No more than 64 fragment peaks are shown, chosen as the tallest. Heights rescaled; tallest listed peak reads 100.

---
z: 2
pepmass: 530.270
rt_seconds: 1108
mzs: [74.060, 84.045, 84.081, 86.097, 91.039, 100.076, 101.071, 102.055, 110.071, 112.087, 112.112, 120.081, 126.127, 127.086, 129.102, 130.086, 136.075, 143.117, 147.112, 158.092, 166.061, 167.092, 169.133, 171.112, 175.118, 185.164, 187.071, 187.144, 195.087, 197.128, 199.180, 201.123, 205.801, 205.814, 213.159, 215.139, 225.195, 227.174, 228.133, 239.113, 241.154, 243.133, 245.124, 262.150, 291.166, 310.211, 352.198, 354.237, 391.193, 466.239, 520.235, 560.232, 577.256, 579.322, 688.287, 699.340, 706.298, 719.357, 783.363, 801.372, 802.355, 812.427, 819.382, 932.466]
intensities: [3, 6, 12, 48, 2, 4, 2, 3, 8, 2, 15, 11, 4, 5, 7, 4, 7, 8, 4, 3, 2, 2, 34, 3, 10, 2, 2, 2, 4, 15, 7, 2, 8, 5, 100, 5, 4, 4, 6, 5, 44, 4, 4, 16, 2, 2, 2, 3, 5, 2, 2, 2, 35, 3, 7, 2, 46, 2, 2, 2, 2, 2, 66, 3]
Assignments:
* 175.12 = y1 +R
* 262.15 = y2 +S
* 391.19 = y3 +E
* 520.24 = y4 +E
* 577.26 = y5 +G
* 706.30 = y6 +E
* 819.38 = y7 +L
* 932.47 = y8 +L
* 241.15 = b2 +[Delta:H(2)C(2)]-TL
* 354.24 = b3 +L
* 158.09 = y1-NH3
* 245.12 = y2-NH3
* 560.23 = y5-NH3
* 688.29 = y6-H2O
* 801.37 = y7-H2O
* 802.36 = y7-NH3
* 100.08 = a1
* 213.16 = a2
* 187.07 = internal-EG
* 199.18 = internal-LL-CO
* 215.14 = internal-LE-CO
* 227.17 = internal-LL
* 243.13 = internal-LE
* 74.06 = imm. T
* 84.05 = imm. E-H2O
* 86.10 = imm. L/I
* 102.06 = imm. E
* 112.09 = imm. R-NH3
Candidate peptides:
1) [Delta:H(2)C(2)]-TLLEGEESR [0.75]
2) something else [0.25]
Measured neutral mass: 1058.525 Da

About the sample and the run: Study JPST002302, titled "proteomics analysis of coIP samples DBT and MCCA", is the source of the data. In terms of species, the sample is from Mus musculus. The sample: genotype: wild type; treatment: IgG control pull-down. The protease here was trypsin. The mass spectrometer used was Q Exactive, with HCD as the fragmentation method.